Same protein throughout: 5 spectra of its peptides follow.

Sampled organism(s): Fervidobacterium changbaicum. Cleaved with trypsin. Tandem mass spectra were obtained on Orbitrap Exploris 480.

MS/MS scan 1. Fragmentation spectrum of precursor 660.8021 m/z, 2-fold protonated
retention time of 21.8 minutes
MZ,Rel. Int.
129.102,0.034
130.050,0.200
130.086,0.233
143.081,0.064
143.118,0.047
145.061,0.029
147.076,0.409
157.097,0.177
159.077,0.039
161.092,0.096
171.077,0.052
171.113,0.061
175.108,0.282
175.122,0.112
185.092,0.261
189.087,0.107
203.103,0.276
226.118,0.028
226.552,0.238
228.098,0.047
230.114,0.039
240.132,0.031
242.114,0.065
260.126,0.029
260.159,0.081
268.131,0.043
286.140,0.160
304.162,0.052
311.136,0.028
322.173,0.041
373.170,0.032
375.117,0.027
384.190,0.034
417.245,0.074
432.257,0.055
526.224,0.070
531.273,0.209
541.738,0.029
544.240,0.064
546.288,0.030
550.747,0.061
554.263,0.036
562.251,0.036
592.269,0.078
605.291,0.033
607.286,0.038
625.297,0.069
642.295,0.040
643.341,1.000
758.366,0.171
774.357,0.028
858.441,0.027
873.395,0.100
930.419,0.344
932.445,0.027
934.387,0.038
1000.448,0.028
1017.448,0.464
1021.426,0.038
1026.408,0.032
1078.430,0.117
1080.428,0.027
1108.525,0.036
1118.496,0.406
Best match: TTTSGDDPELER
Confidence: high, 99%
Could also be: none in contention
What each peak is:
y2: 304.16
y3: 417.25
y4: 546.29
y5: 643.34
y6: 758.37
y7: 873.40
y8: 930.42
y10: 1118.50
b2: 203.10
y10-H2O++: 550.75
b2-H2O: 185.09
b3-H2O: 286.14
b4-H2O: 373.17
a2: 175.11
int. SG: 145.06
int. TS-CO: 161.09
int. TS-H2O: 171.08
int. TS: 189.09
int. SGDD: 375.12

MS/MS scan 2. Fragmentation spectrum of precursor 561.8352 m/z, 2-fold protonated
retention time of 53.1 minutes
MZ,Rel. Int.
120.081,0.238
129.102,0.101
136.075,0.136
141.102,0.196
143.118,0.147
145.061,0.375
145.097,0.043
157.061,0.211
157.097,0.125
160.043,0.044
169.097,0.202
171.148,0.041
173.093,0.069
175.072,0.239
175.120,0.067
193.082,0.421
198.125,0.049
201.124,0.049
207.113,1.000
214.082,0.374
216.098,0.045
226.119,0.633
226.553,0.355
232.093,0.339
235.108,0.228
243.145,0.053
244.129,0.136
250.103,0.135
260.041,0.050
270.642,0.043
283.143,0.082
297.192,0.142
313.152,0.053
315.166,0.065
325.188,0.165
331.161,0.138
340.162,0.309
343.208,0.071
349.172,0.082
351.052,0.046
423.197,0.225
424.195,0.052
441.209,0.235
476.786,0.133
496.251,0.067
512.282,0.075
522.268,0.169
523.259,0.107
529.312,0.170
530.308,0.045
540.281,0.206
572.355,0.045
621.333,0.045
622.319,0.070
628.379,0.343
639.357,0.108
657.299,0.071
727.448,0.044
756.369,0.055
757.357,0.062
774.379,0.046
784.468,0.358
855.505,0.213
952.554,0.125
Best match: GIPAGVVSVPAR
Confidence: high, 99%
Could also be: none in contention
What each peak is:
y1: 175.12
y3: 343.21
y5: 529.31
y6: 628.38
y7: 727.45
y8: 784.47
y9: 855.51
y10: 952.55
y10++: 476.79
y5-NH3: 512.28
a2: 143.12

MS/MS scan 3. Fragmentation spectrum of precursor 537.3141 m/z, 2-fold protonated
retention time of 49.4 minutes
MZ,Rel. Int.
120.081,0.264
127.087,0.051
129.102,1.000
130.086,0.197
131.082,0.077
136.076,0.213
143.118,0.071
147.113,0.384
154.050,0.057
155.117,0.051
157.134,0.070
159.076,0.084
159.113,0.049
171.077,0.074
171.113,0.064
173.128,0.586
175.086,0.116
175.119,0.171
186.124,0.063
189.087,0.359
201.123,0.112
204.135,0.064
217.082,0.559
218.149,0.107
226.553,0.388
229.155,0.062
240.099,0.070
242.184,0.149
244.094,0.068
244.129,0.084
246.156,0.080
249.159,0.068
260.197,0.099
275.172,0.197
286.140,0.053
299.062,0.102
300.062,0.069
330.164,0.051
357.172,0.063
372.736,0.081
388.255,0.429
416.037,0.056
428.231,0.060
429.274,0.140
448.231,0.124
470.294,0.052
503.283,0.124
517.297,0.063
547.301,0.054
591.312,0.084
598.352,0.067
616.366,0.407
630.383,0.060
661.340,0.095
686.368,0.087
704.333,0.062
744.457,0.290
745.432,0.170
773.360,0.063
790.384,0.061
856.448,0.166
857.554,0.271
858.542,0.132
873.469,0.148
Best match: SELKIDIGAK
Confidence: high, 99%
Could also be: none in contention
What each peak is:
y1: 147.11
y2: 218.15
y3: 275.17
y4: 388.26
y5: 503.28
y6: 616.37
y7: 744.46
y7++: 372.74
y8: 857.55
y8++: 429.27
b2: 217.08
b3: 330.16
b6: 686.37
y1-H2O: 129.10
y1-NH3: 130.09
y2-NH3: 201.12
y6-H2O: 598.35
a2: 189.09
int. DIG: 286.14
int. LKID: 470.29

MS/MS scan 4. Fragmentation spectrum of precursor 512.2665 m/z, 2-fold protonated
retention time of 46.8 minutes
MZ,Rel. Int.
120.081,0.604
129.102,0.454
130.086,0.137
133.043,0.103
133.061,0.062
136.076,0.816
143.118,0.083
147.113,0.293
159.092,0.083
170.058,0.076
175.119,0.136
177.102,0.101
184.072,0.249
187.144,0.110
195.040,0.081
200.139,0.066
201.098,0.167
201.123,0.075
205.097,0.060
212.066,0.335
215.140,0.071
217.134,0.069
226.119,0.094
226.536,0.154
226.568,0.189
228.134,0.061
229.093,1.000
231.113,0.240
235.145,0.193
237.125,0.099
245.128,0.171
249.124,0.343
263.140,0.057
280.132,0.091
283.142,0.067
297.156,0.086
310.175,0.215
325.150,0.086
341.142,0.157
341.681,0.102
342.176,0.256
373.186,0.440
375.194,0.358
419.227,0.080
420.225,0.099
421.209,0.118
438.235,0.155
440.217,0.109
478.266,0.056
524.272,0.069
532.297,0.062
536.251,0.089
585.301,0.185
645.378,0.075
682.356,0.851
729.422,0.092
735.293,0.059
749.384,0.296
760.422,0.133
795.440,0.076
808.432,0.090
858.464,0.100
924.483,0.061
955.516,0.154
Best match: NNIPFQYK
Confidence: high, 99%
Could also be: none in contention
What each peak is:
y1: 147.11
y2: 310.18
y3: 438.24
y4: 585.30
y5: 682.36
y5++: 341.68
y6: 795.44
b2: 229.09
b3: 342.18
y1-H2O: 129.10
y1-NH3: 130.09
y3-H2O: 420.23
y3-NH3: 421.21
b2-NH3: 212.07
b3-NH3: 325.15
a2: 201.10
int. NI-CO: 200.14
int. PF-CO: 217.13
int. NI: 228.13
int. PF: 245.13
int. PFQ: 373.19
int. PFQY: 536.25
immonium F: 120.08
immonium Y: 136.08

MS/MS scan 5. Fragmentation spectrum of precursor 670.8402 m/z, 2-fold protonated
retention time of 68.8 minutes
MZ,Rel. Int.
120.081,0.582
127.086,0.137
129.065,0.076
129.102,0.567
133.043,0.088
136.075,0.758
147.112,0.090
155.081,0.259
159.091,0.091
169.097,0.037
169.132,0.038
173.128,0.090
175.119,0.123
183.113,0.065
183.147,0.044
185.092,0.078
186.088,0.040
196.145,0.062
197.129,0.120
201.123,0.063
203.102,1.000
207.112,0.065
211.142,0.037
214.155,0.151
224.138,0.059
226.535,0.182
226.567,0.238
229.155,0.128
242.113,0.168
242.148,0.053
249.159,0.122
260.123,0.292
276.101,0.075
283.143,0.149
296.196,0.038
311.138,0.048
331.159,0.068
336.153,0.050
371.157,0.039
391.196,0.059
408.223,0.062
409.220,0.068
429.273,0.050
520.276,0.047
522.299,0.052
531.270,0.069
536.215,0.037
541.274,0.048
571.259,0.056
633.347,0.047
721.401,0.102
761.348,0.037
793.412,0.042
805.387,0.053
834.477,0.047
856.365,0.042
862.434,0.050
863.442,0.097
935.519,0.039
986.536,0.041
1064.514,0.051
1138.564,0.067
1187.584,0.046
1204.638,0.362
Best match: YLKDLTEFAGPS
Confidence: high, 99%
Could also be: none in contention
What each peak is:
y2: 203.10
y3: 260.12
y4: 331.16
y10: 1064.51
b4: 520.28
b5: 633.35
b7: 863.44
b9++: 541.27
b10: 1138.56
y2-H2O: 185.09
y3-H2O: 242.11
a2: 249.16
int. GP-CO: 127.09
int. AG: 129.07
int. GP: 155.08
immonium F: 120.08
immonium Y: 136.08

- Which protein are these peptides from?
  M42 family peptidase (CBS1_04250, A0ABX5QRI4).

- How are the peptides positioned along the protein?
  YLKDLTEFAGPS (4-15), SELKIDIGAK (126-135), TTTSGDDPELER (223-234), NNIPFQYK (271-278), GIPAGVVSVPAR (294-305).

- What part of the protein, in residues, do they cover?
  The sequence coverage is 54 of 335 residues, equal to 16%.